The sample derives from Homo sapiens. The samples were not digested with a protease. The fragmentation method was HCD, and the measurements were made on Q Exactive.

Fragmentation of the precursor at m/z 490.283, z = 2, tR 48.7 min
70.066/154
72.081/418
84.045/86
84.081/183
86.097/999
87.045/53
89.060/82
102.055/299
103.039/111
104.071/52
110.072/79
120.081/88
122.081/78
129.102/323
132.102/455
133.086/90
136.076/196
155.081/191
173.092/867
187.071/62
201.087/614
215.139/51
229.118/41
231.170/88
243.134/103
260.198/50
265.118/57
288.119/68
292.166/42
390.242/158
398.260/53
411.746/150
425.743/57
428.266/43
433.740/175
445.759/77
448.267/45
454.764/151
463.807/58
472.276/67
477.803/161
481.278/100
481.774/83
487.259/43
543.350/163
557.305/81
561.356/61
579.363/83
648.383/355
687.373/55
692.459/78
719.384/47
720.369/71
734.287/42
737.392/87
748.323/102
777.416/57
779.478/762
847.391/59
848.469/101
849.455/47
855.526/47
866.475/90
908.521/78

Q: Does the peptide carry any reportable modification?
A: No.

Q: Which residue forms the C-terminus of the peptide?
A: Leucine or isoleucine, symbol L/I.

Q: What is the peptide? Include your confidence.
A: AESLRYKL - 99%

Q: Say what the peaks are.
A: immonium L/I at 86.097 | a2 at 173.092 | y6 at 779.478 | b2 at 201.087 | y1 at 132.102 | immonium E at 102.055 | immonium Y at 136.076 | immonium K-NH3 at 84.081 | y6++ at 390.242 | y7++ at 454.764 | b7 at 848.469 | prec-H2O++ at 481.278 | immonium E-H2O at 84.045 | prec-NH3++ at 481.774 | y4 at 579.363 | b5 at 557.305 | y7 at 908.521 | y7-H2O++ at 445.759 | b6 at 720.369 | b3 at 288.119 | y2 at 260.198 | int(RYK) at 448.267 | int(YK) at 292.166

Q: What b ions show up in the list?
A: b2, b3, b5, b6 and b7.

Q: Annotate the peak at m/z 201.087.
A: The peak at m/z 201.087 comes from b2, that is, the first 2 residues (AE), charge 1+.

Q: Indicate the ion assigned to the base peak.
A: m/z 86.097 is immonium L/I: the immonium ion of leucine or isoleucine.

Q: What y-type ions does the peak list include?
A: y1, y2, y4, y6 and y7.